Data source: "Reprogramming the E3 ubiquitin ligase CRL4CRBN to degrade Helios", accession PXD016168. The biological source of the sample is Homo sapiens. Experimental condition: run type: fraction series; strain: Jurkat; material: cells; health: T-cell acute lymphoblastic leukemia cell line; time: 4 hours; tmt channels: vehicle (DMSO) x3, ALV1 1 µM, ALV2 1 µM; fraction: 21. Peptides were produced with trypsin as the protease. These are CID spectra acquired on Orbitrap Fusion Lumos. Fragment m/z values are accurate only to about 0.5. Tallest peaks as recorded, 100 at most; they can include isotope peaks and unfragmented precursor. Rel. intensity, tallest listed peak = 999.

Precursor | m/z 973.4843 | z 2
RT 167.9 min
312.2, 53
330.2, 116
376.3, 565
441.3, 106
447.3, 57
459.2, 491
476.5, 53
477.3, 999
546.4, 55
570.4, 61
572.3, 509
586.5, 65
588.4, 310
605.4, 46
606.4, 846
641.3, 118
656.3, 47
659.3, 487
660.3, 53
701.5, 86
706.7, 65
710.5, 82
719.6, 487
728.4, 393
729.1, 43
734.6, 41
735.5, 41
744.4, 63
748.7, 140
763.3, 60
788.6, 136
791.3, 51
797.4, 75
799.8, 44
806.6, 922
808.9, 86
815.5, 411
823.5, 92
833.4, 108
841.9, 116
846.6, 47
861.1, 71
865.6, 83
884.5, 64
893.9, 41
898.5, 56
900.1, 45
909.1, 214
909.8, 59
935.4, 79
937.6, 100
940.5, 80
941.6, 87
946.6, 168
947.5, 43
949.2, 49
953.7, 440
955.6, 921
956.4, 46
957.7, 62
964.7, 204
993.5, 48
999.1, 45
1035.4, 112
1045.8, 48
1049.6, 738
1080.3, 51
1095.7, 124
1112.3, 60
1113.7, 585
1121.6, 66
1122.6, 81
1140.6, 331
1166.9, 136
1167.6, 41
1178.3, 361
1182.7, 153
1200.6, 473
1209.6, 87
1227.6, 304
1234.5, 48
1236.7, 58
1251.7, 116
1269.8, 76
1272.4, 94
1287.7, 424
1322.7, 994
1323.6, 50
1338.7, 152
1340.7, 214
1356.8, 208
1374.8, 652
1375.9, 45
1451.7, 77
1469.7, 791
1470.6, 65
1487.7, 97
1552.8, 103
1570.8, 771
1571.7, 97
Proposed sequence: [+42.0106]-SSLEISSSC[+57.0215]FSLETK[+229.1629]
Estimated probability: 0.99
Molecular formula: C80[13C]4H137N18[15N]O31S
Calculated monoisotopic mass: 1944.9553 Da
Intensity explained: 70%
Bond coverage: 14 of 14
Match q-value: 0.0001
Protein match: Molybdopterin synthase catalytic subunit (MOCS2, O96007)
Protein positions: 2-16
Fragment matches: 312.2 [b3-H2O], 330.2 [b3], 376.3 [y1], 441.3 [b4-H2O], 459.2 [b4], 477.3 [y2], 572.3 [b5], 606.4 [y3], 641.3 [b6-H2O], 659.3 [b6], 660.3 [b6 M+1], 701.5 [y4-H2O], 719.6 [y4], 728.4 [b7-H2O], 744.4 [y11^2], 788.6 [y5-H2O], 806.6 [y5], 808.9 [y12^2], 833.4 [b8], 865.6 [y13^2], 909.1 [y14^2], 953.7 [y6], 964.7 [precursor-H2O^2], 993.5 [b9], 1095.7 [y7-H2O], 1113.7 [y7], 1122.6 [b10-H2O], 1140.6 [b10], 1182.7 [y8-H2O], 1200.6 [y8], 1209.6 [b11-H2O], 1227.6 [b11], 1269.8 [y9-H2O], 1287.7 [y9], 1322.7 [b12-H2O], 1323.6 [b12-H2O M+1], 1340.7 [b12], 1356.8 [y10-H2O], 1374.8 [y10], 1375.9 [y10 M+1], 1451.7 [b13-H2O], 1469.7 [b13], 1470.6 [b13 M+1], 1487.7 [y11], 1552.8 [b14-H2O], 1570.8 [b14], 1571.7 [b14 M+1]